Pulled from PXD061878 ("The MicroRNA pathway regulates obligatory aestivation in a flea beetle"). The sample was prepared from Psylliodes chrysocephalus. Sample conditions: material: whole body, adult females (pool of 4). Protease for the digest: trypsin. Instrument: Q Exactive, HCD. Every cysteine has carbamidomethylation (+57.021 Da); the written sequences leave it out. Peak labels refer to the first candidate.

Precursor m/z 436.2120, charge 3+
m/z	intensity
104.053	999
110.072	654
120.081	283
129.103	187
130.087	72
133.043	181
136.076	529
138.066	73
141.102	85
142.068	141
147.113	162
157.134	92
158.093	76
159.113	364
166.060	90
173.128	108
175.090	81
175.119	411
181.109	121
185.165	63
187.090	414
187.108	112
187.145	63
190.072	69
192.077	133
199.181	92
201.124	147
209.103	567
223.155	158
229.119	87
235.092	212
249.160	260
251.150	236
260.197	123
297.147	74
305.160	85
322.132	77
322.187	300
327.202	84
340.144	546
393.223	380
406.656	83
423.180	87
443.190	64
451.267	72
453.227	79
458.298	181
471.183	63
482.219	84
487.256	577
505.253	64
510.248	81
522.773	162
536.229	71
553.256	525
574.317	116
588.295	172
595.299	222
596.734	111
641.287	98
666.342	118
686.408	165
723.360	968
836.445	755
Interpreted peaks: y1 (175.119) | y2 (322.187) | y3 (393.223) | y4 (553.256) | y5 (666.342) | y6 (723.360) | y7 (836.445) | y8++ (487.256) | y9++ (522.773) | y10++ (588.295) | b4 (471.183) | b6 (641.287) | y1-NH3 (158.093) | y2-NH3 (305.160) | y4-NH3 (536.229) | a2 (235.092) | a4 (443.190) | internal AH-CO (181.109) | internal AH (209.103) | internal HL-CO (223.155) | internal HL (251.150) | internal MAH (340.144) | internal MAHL (453.227) | M immonium (104.053) | H immonium (110.072) | F immonium (120.081) | C(cam) immonium (133.043)
Top hit: MMAHLGLCAFR
Assignment confidence: firm
Could also be: none close
PTMs: only the fixed ones
Chemical formula: C56H91N17O13S3
Calculated monoisotopic mass: 1305.6144 Da
Intensity explained: 64%
Bond coverage: 10 of 10
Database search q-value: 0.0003
Protein: Eukaryotic translation initiation factor 3 subunit C (PSYICH_LOCUS3483, A0A9P0CEL0)
Organism: Psylliodes chrysocephalus
Precursor neutral mass: 1305.614 Da
Order taken from the database: none